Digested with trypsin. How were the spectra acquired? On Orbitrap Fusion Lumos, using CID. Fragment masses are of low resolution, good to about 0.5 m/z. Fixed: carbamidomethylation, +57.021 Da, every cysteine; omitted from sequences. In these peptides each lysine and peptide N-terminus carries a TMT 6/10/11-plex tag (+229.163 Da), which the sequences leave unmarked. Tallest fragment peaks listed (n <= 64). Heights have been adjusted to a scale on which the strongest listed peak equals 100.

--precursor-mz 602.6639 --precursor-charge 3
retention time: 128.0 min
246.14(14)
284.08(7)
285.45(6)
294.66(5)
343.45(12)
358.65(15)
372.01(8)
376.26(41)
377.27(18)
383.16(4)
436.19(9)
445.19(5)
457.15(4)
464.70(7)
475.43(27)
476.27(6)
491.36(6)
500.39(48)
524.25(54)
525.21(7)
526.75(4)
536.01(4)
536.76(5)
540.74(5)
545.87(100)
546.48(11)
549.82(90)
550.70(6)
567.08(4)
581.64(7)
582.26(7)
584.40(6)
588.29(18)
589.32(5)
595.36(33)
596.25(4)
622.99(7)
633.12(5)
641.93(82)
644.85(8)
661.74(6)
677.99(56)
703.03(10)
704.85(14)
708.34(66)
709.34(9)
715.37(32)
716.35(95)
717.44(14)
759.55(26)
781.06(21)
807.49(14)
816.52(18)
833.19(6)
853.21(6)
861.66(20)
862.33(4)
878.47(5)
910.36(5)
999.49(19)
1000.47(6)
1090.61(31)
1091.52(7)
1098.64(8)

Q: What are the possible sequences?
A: SGTLQPDAVLAFMAR (99%)

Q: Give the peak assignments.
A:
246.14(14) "y2"
284.08(7) "?"
285.45(6) "?"
294.66(5) "?"
343.45(12) "?"
358.65(15) "b5^2"
372.01(8) "?"
376.26(41) "?"
377.27(18) "?"
383.16(4) "?"
436.19(9) "?"
445.19(5) "?"
457.15(4) "b3-H2O"
464.70(7) "b7^2"
475.43(27) "?"
476.27(6) "?"
491.36(6) "b8-H2O^2"
500.39(48) "b8^2"
524.25(54) "y4"
525.21(7) "y4 isotope"
526.75(4) "?"
536.01(4) "?"
536.76(5) "?"
540.74(5) "b9-H2O^2"
545.87(100) "y10^2"
546.48(11) "?"
549.82(90) "b9^2"
550.70(6) "?"
567.08(4) "?"
581.64(7) "?"
582.26(7) "?"
584.40(6) "?"
588.29(18) "b4"
589.32(5) "b4 isotope"
595.36(33) "y5"
596.25(4) "y5 isotope"
622.99(7) "?"
633.12(5) "?"
641.93(82) "b11^2"
644.85(8) "?"
661.74(6) "?"
677.99(56) "?"
703.03(10) "?"
704.85(14) "?"
708.34(66) "y6"
709.34(9) "y6 isotope"
715.37(32) "b12^2"
716.35(95) "b5"
717.44(14) "b5 isotope"
759.55(26) "?"
781.06(21) "b13^2"
807.49(14) "y7"
816.52(18) "b14^2"
833.19(6) "?"
853.21(6) "?"
861.66(20) "?"
862.33(4) "?"
878.47(5) "y8"
910.36(5) "?"
999.49(19) "b8"
1000.47(6) "b8 isotope"
1090.61(31) "y10"
1091.52(7) "y10 isotope"
1098.64(8) "b9"